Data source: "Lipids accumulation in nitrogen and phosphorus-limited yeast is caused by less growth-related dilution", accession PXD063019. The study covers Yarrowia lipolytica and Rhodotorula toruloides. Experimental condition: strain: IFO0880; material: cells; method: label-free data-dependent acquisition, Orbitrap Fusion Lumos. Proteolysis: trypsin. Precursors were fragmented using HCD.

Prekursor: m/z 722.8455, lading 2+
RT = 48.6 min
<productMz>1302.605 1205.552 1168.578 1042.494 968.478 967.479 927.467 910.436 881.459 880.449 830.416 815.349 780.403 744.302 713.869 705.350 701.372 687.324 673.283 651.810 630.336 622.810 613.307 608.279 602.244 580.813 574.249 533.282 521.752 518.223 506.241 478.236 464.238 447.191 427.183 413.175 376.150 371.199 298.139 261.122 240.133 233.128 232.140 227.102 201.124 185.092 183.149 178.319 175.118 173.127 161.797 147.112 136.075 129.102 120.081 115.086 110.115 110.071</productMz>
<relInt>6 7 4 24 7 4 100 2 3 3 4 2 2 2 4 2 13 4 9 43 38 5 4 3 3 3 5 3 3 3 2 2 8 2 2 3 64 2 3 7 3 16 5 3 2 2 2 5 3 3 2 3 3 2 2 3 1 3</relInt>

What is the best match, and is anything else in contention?
AAPYDPEAPPFNR (0.99)

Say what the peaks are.
a_2 115.09, immonium F 120.08, immonium Y 136.08, y_1 175.12, internal-PE 227.10, internal-PY-CO 233.13, b_3 240.13, internal-PY 261.12, internal-PEA 298.14, internal-PYD 376.15, y_8²⁺ 464.24, b_5 518.22, y_9²⁺ 521.75, y_4 533.28, internal-PYDPE 602.24, y_5-NH3 613.31, y_5 630.34, y_11²⁺ 651.81, internal-PYDPEA 673.28, y_12²⁺ 687.32, y_6 701.37, b_8 815.35, y_7 830.42, y_8-NH3 910.44, y_8 927.47, y_9 1042.49, y_10 1205.55, y_11 1302.61

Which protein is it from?
Actin-related protein (AAT19DRAFT_9238, A0A2T0AJP9, Rhodotorula toruloides), residues 458 to 470 (not unique: other genes encoding it, 1).

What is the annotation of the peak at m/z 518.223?
Ion b_5 is the peak at m/z 518.223: the first 5 residues (AAPYD), charge 1+.

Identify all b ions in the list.
b3, b5 and b8.

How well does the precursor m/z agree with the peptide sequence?
The m/z should be 722.8464 in theory, so the error is -1.3 ppm.